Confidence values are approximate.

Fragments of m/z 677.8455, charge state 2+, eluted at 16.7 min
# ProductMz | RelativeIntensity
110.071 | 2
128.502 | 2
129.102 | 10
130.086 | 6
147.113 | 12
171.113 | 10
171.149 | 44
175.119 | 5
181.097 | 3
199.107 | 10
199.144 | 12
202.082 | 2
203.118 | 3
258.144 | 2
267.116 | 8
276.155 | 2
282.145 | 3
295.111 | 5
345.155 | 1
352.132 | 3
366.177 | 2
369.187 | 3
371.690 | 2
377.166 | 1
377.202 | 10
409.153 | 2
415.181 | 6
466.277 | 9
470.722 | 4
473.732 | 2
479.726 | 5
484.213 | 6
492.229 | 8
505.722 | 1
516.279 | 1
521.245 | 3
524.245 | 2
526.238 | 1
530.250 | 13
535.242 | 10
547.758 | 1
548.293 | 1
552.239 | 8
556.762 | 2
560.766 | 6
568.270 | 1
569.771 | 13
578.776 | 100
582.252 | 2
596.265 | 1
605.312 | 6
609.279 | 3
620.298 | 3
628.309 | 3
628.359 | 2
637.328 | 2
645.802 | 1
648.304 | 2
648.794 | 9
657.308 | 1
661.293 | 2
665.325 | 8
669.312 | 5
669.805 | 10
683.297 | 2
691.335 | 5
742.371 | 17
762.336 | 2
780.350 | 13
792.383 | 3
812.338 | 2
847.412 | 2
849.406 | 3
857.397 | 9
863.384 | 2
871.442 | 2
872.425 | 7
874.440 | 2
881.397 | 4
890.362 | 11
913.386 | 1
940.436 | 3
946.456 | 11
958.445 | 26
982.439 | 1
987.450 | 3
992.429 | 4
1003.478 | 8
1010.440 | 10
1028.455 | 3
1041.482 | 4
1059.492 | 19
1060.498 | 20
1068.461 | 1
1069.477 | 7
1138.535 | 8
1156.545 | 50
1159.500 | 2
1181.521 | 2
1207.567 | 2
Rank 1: VVPTTDHIDTEK (confidence 0.99)
Modifications: none | Elemental formula: C58H95N15O22 | Share of listed intensity explained: 66% | Bond coverage: 11 of 11 | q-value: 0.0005 | Organism: Homo sapiens | Neutral mass: 1353.676 Da | Order not shown by the fragments: none
Annotated peaks: 147.113 (y1 +K) | 276.155 (y2 +E) | 377.202 (y3 +T) | 492.229 (y4 +D) | 605.312 (y5 +I) | 742.371 (y6 +H) | 371.690 (y6 2+) | 857.397 (y7 +D) | 958.445 (y8 +T) | 479.726 (y8 2+) | 1059.492 (y9 +T) | 530.250 (y9 2+) | 1156.545 (y10 +P) | 578.776 (y10 2+) | 628.309 (y11 2+ +V) | 199.144 (b2 +VV) | 129.102 (y1-H2O) | 130.086 (y1-NH3) | 258.144 (y2-H2O) | 940.436 (y8-H2O) | 470.722 (y8-H2O 2+) | 1041.482 (y9-H2O) | 521.245 (y9-H2O 2+) | 1138.535 (y10-H2O) | 569.771 (y10-H2O 2+) | 171.149 (a2) | 171.113 (int PT-CO) | 181.097 (int PT-H2O) | 199.107 (int PT) | 366.177 (int DHI) | 415.181 (int PTTD) | 552.239 (int PTTDH) | 665.325 (int PTTDHI) | 110.071 (immonium H) | 1060.498 (y9 isotope)

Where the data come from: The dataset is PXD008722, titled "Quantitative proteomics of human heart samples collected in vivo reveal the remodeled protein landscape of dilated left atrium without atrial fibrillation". This one is from Homo sapiens. Sample details: material: right atrium biopsy; clinical group: mitral valve regurgitation; fraction: 3. Cleavage enzyme: trypsin. Data were collected with HCD fragmentation on Q Exactive.